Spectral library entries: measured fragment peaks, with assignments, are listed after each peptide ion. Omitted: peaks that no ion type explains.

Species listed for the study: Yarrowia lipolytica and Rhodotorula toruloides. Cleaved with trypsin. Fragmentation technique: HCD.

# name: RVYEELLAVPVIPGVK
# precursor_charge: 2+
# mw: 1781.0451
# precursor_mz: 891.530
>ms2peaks
129.1011 | 2% "y1-H2O+"
147.1123 | 5% "y1+"
155.0811 | 6% "int. PG"
169.1323 | 5% "int. VP-CO"
197.1286 | 6% "int. VP"
254.1497 | 9% "int. PGV"
310.2134 | 5% "int. PVI"
382.2437 | 4% "y4-H2O+"
400.2554 | 100% "y4+"
487.7697 | 5% "b8++"
513.3380 | 8% "y5+"
537.3012 | 8% "b9++"
585.8286 | 6% "b10++"
677.3169 | 4% "b5+"
709.4628 | 19% "y7+"
790.4070 | 3% "b6+"
883.0214 | 9% "precursor-NH3++"
903.5024 | 6% "b7+"
974.5334 | 21% "b8+"
1045.6099 | 9% "a9+"
1073.6047 | 45% "b9+"
1241.7179 | 6% "a11+"
1269.7253 | 21% "b11+"
1354.8118 | 32% "a12+"
1382.8099 | 84% "b12+"
Probability correct: 99%

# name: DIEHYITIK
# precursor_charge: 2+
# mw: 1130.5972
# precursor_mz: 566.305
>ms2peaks
110.0702 | 12% "immonium H"
129.1011 | 22% "y1-H2O+"
130.0851 | 22% "y1-NH3+"
147.1115 | 52% "y1+"
201.1220 | 100% "a2+"
229.1168 | 29% "b2+"
242.1848 | 2% "y2-H2O+"
249.0968 | 5% "int. EH-H2O"
260.1955 | 17% "y2+"
267.1071 | 7% "int. EH"
301.1282 | 3% "int. HY"
358.1603 | 5% "b3+"
361.2433 | 20% "y3+"
387.7280 | 35% "y6++"
414.2096 | 3% "int. HYI"
430.1729 | 4% "int. EHY"
436.7101 | 4% "b7++"
443.2433 | 41% "y7-H2O++"
443.7396 | 15% "y7-NH3++"
452.2491 | 42% "y7++"
467.2232 | 5% "a4+"
474.3272 | 14% "y4+"
495.2184 | 24% "b4+"
508.7912 | 25% "y8++"
515.2587 | 3% "int. HYIT"
543.2525 | 3% "int. IEHY"
557.2991 | 19% "precursor-H2O++"
557.7930 | 19% "precursor-NH3++"
630.2838 | 7% "a5+"
637.3902 | 40% "y5+"
658.2812 | 31% "b5+"
743.3686 | 5% "a6+"
756.4409 | 3% "y6-H2O+"
771.3652 | 27% "b6+"
774.4487 | 54% "y6+"
854.4017 | 39% "b7-H2O+"
872.4126 | 31% "b7+"
885.4796 | 10% "y7-H2O+"
886.4605 | 8% "y7-NH3+"
903.4877 | 81% "y7+"
967.4846 | 22% "b8-H2O+"
985.4936 | 11% "b8+"
Probability correct: 99%

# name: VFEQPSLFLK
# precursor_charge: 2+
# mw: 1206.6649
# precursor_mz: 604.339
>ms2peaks
120.0805 | 32% "immonium F"
129.1020 | 2% "y1-H2O+"
130.0860 | 2% "y1-NH3+"
147.1126 | 6% "y1+"
185.0920 | 1% "int. PS"
219.1491 | 74% "a2+"
240.0980 | 12% "int. EQ-H2O"
247.1441 | 39% "b2+"
249.1232 | 6% "int. FE-CO"
258.1085 | 7% "int. EQ"
260.1971 | 5% "y2+"
277.1186 | 10% "int. FE"
280.1660 | 2% "int. PSL-H2O"
298.1759 | 2% "int. PSL"
348.1925 | 2% "a3+"
352.7213 | 8% "y6++"
376.1874 | 12% "b3+"
405.1776 | 7% "int. FEQ"
407.2657 | 9% "y3+"
407.7454 | 5% "y7-H2O++"
445.2453 | 5% "int. PSLF"
472.7595 | 2% "y8-NH3++"
504.2455 | 5% "b4+"
520.3507 | 3% "y4+"
545.8019 | 2% "y9-H2O++"
546.2918 | 2% "y9-NH3++"
554.8065 | 6% "y9++"
558.3301 | 5% "int. PSLFL"
607.3810 | 4% "y5+"
704.4342 | 100% "y6+"
814.4814 | 8% "y7-H2O+"
815.4642 | 25% "y7-NH3+"
832.4919 | 20% "y7+"
943.5250 | 12% "y8-H2O+"
944.5131 | 4% "y8-NH3+"
961.5336 | 81% "y8+"
1108.6013 | 18% "y9+"
Probability correct: 99%

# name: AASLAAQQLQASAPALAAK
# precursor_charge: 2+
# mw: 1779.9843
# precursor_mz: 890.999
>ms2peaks
147.1127 | 11% "y1+"
185.1292 | 7% "int. LA"
212.1040 | 14% "b3-H2O+"
218.1507 | 20% "y2+"
230.1140 | 25% "b3+"
257.1249 | 8% "int. QQ"
271.1415 | 10% "int. AAQ"
272.1610 | 10% "y3-NH3+"
282.1815 | 8% "int. PAL"
289.1878 | 31% "y3+"
315.2033 | 10% "a4+"
325.1880 | 39% "b4-H2O+"
328.1628 | 12% "int. AQQ"
343.1990 | 27% "b4+"
353.2191 | 10% "int. APAL"
386.2409 | 14% "a5+"
396.2263 | 28% "b5-H2O+"
402.2729 | 14% "y4+"
414.2370 | 29% "b5+"
457.2786 | 7% "a6+"
467.2636 | 17% "b6-H2O+"
473.3102 | 6% "y5+"
485.2740 | 17% "b6+"
570.3638 | 100% "y6+"
595.3237 | 12% "b7-H2O+"
613.3328 | 13% "b7+"
640.3536 | 8% "y13-NH3++"
641.4023 | 30% "y7+"
723.3868 | 11% "b8-H2O+"
728.4344 | 56% "y8+"
741.3936 | 21% "b8+"
799.4716 | 73% "y9+"
836.4669 | 9% "b9-H2O+"
854.4764 | 20% "b9+"
910.5063 | 28% "y10-NH3+"
927.5310 | 78% "y10+"
982.5276 | 7% "b10+"
1040.6143 | 83% "y11+"
1053.5751 | 14% "b11+"
1151.6425 | 19% "y12-NH3+"
1168.6757 | 66% "y12+"
1193.6437 | 10% "b13-H2O+"
1211.6456 | 6% "b13+"
1279.7051 | 18% "y13-NH3+"
1296.7332 | 50% "y13+"
1350.7467 | 9% "y14-NH3+"
1367.7731 | 58% "y14+"
1421.7729 | 7% "y15-NH3+"
1438.8086 | 26% "y15+"
Probability correct: 99%